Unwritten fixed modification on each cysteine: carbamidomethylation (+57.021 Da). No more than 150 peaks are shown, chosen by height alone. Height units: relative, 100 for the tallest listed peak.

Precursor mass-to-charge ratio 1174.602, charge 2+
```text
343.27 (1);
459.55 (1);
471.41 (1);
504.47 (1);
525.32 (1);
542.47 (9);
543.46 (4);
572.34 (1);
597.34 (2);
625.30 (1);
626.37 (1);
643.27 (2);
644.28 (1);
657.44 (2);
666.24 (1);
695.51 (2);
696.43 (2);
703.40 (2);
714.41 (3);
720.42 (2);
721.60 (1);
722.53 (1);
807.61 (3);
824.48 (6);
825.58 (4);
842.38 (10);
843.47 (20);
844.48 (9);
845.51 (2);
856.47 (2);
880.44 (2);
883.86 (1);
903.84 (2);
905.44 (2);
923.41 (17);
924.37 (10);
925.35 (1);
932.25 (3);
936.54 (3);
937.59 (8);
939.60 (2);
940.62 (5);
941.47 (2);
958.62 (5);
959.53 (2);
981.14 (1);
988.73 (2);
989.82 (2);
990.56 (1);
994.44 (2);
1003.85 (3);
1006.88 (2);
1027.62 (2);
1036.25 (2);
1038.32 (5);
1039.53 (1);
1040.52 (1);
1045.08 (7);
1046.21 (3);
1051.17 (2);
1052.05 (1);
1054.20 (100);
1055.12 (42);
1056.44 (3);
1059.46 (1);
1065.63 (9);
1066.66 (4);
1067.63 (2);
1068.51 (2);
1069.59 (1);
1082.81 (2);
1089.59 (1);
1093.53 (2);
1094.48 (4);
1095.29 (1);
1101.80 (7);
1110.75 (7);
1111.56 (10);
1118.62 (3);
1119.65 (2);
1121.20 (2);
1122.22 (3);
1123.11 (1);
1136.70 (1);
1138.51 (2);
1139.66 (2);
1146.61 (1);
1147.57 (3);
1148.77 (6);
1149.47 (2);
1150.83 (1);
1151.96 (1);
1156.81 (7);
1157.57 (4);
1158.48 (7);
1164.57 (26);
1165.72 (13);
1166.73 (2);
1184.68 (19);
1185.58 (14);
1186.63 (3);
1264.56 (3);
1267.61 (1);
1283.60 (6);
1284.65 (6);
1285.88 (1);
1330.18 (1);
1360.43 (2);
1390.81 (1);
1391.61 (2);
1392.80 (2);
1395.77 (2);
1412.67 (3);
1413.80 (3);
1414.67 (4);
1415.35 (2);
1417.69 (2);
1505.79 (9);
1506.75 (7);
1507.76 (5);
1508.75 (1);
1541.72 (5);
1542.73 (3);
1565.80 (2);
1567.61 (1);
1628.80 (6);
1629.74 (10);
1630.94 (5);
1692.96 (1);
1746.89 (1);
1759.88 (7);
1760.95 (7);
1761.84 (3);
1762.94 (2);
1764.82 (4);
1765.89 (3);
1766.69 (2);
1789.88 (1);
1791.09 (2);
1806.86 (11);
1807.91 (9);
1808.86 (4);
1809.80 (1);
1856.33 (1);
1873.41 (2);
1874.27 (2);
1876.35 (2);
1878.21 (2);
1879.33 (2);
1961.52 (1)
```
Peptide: LKPHLMSEEVPEDWDAKPVK - confident, 99%
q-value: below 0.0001
Observed mass: 2347.189 Da
Ion assignments:
* 542.47 = y5+
* 657.44 = y6+
* 843.47 = y7+
* 958.62 = y8+
* 1184.68 = y10+
* 1412.67 = y12+
* 1541.72 = y13+
* 1628.80 = y14+
* 1759.88 = y15+
* 880.44 = y15++
* 1054.20 = y18++
* 807.61 = b7+
* 936.54 = b8+
* 1065.63 = b9+
* 1164.57 = b10+
* 1505.79 = b13+
* 1806.86 = b15+
* 940.62 = y8-H2O+
* 1395.77 = y12-NH3+
* 1147.57 = b10-NH3+
* 543.46 = y5+ M+1
* 844.48 = y7+ M+1
* 941.47 = y8-H2O+ M+1
* 959.53 = y8+ M+1
* 1066.66 = b9+ M+1
* 1185.58 = y10+ M+1
* 1413.80 = y12+ M+1
* 1506.75 = b13+ M+1
* 1542.73 = y13+ M+1
* 1760.95 = y15+ M+1
* 1807.91 = b15+ M+1

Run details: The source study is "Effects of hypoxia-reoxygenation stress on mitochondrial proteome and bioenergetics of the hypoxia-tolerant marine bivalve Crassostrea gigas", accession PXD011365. Species sampled: Magallana gigas. Sample conditions: material: gill mitochondria; extract: phosphoprotein-enriched mitochondrial proteins. Proteins were digested with trypsin. Fragment m/z values are accurate only to about 0.5.